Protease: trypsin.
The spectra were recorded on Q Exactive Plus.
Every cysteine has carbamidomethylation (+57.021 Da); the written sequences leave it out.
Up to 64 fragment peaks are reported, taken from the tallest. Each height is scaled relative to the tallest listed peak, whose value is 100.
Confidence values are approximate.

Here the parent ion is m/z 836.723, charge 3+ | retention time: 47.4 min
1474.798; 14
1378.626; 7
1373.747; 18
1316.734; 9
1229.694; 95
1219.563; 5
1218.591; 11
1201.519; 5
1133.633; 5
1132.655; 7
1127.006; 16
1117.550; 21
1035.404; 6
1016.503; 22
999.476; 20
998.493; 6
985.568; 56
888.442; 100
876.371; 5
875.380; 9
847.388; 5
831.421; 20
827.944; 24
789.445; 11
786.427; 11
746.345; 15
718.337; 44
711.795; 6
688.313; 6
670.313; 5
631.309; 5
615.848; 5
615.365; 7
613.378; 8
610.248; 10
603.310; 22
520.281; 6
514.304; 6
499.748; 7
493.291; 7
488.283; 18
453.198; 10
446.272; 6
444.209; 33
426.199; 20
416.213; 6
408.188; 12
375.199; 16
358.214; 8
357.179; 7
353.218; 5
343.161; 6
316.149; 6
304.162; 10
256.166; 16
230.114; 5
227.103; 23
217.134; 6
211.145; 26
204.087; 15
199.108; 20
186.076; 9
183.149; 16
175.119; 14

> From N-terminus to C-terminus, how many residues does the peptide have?
Peptide length = 23 residues.

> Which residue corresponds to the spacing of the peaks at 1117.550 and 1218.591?
The gap amounts to 101.041; the matching residue is threonine (T) at residue mass 101.048.

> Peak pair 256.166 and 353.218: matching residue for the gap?
The interval measures 97.052 and matches proline (P), residue mass 97.053.

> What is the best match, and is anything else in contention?
- GVVPLFGSEDECTTQGLDDLAER, probability 0.99

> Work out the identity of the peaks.
175.119  y1
304.162  y2
375.199  y3
488.283  y4
603.310  y5
718.337  y6
831.421  y7
416.213  y7 2+
888.442  y8
1016.503  y9
1117.550  y10
1218.591  y11
1378.626  y12
876.371  y15 2+
1127.006  y20 2+
256.166  b3
353.218  b4
998.493  y9-H2O
999.476  y9-NH3
499.748  y9-H2O 2+
183.149  int(PL-CO)
211.145  int(PL)
230.114  int(TQ)
358.214  int(PLF)
631.309  int(PLFGSE)

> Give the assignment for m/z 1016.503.
The signal at m/z 1016.503 corresponds to y9, namely the last 9 residues (QGLDDLAER), charge 1+.

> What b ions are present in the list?
b3 and b4.

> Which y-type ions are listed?
y1, y2, y3, y4, y5, y6, y7, y8, y9, y10, y11, y12, y15 and y20.